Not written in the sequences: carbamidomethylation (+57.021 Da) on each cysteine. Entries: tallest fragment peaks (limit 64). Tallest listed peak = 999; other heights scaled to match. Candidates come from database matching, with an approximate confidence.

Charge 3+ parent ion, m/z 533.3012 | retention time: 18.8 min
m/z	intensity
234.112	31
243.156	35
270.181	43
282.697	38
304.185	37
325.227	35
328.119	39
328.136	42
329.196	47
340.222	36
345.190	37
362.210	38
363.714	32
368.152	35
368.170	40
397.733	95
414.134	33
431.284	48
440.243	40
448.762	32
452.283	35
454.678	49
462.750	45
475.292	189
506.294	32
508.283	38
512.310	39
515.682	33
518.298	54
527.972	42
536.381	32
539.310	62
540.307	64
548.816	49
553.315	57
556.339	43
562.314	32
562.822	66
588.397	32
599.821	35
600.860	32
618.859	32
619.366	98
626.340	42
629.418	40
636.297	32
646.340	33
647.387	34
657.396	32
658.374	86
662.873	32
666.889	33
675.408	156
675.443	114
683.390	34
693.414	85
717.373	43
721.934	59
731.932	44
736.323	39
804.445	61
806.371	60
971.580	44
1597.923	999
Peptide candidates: {"HKGKLETESLLQSK": 0.90}
Modified residues: none
Chemical formula: C69H120N20O23
Calculated monoisotopic mass: 1596.8835 Da
Precursor error: -1.1 ppm
Backbone bonds with an ion: 6 of 13
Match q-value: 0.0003
Precursor neutral mass: 1596.882 Da
Order not shown by the fragments: H1-K2, G3-E6, S9-L10, Q12-K14
Interpreted peaks: 329.196 y6-H2O^2+ | 362.210 y3 | 397.733 b7^2+ | 475.292 y4 | 553.315 b10-H2O^2+ | 562.314 b10^2+ | 618.859 b11^2+ | 657.396 y6-H2O | 658.374 y6-NH3 | 666.889 y12^2+ | 675.408 y6 | 693.414 b6 | 721.934 y13-H2O^2+ | 804.445 y7

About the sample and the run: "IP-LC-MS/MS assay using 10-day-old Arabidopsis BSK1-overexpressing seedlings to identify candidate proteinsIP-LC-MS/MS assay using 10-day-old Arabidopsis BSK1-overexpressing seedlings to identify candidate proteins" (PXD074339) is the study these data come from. Organism of origin: Arabidopsis thaliana. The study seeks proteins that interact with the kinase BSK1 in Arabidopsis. Recorded for this sample: material: seedlings; time: 10 days; extract: anti-GFP immunoprecipitation. The protease used was trypsin. Setup: timsTOF Pro, CID.